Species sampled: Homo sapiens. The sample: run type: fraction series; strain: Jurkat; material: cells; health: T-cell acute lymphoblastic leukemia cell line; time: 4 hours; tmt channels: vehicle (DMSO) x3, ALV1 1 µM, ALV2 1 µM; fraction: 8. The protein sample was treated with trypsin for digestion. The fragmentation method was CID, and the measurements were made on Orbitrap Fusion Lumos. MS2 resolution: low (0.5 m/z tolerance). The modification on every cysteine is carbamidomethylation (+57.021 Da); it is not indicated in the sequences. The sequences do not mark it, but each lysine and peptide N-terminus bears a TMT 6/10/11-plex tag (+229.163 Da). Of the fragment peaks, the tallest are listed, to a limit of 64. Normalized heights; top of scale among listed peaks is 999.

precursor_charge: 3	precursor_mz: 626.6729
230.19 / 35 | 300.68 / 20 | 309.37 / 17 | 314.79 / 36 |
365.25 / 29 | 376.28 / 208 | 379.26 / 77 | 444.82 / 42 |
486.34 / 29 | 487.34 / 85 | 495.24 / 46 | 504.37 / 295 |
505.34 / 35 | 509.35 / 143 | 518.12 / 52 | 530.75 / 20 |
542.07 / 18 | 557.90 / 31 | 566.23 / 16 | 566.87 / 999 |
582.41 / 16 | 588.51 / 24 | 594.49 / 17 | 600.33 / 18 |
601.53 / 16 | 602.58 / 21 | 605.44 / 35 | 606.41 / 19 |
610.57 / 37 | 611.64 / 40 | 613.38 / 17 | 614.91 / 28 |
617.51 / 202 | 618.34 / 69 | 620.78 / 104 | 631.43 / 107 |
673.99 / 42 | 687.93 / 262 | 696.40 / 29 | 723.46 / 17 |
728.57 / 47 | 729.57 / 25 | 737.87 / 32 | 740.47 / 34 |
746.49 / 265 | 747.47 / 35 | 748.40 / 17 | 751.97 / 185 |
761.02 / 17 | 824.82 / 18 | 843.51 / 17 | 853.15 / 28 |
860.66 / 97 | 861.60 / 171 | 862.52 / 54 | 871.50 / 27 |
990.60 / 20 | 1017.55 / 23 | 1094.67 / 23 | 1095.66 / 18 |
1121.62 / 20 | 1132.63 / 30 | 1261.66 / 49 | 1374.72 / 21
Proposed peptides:
* RIEEMEDELQK (prob. 99%)
Chemical formula: C74[13C]8H138N18[15N]2O27S
Precursor mass error: -0.1 ppm
Matched intensity: 81%
Backbone bonds with an ion: 8 of 10
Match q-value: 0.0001
Source protein: Transport and Golgi organization protein 1 homolog (MIA3, Q5JRA6)
Protein's organism: Homo sapiens
Residues whose order the peaks leave open: R1-E3
Labelled peaks:
314.79 → b3++
376.28 → y1
379.26 → b4++
444.82 → b5++
486.34 → y2-H2O
487.34 → y2-NH3 or y6-NH3++
504.37 → y2
505.34 → y2 isotope
509.35 → b6++
557.90 → b7-H2O++
566.87 → b7++
617.51 → y3
618.34 → y3 isotope
620.78 → precursor-H2O+++
631.43 → b8++
687.93 → b9++
728.57 → y4-H2O
729.57 → y4-H2O isotope
737.87 → y10-H2O++
740.47 → b4-NH3
746.49 → y4
747.47 → y4 isotope
751.97 → b10++
861.60 → y5
862.52 → y5 isotope
871.50 → b5-NH3
990.60 → y6
1017.55 → b6
1121.62 → y7
1132.63 → b7
1261.66 → b8
1374.72 → b9